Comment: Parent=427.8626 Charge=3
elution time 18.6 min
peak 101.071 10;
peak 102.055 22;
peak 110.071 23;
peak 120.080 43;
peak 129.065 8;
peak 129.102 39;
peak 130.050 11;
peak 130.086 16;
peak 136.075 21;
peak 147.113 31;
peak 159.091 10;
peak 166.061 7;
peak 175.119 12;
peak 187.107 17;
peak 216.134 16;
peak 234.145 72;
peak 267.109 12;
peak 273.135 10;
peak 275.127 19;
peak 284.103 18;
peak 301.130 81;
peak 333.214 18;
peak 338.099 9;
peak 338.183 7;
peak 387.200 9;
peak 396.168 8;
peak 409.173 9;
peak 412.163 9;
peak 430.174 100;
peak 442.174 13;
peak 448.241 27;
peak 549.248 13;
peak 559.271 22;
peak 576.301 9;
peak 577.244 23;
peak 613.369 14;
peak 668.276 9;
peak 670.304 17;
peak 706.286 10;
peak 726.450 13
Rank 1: YHEFEQDVSK
Estimated probability: 0.99
Mass error: -1.1 ppm; Protein match: Eukaryotic translation initiation factor 3 subunit H (TGME49_251500, A0A125YRK5); Taxon: Toxoplasma gondii; Order taken from the database: Y1-H2
Peak annotations:
y1: 147.113
y2: 234.145
y3: 333.214
y4: 448.241
y5: 576.301
b2: 301.130
b3: 430.174
b4: 577.244
b5: 706.286
y1-H2O: 129.102
y1-NH3: 130.086
y2-H2O: 216.134
y5-NH3: 559.271
b3-H2O: 412.163
a2: 273.135
a4: 549.248
internal VS: 187.107
internal HE: 267.109
Imm-Q: 101.071
Imm-E: 102.055
Imm-H: 110.071
Imm-F: 120.080
Imm-Y: 136.075

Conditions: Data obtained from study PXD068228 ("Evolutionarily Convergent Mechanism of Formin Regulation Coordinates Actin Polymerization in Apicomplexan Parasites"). This sample is of Toxoplasma gondii ME49 origin. Experimental condition: strain: ME49; extract: in-gel tryptic digest. The protein sample was treated with trypsin for digestion. Acquisition was done on Orbitrap Eclipse.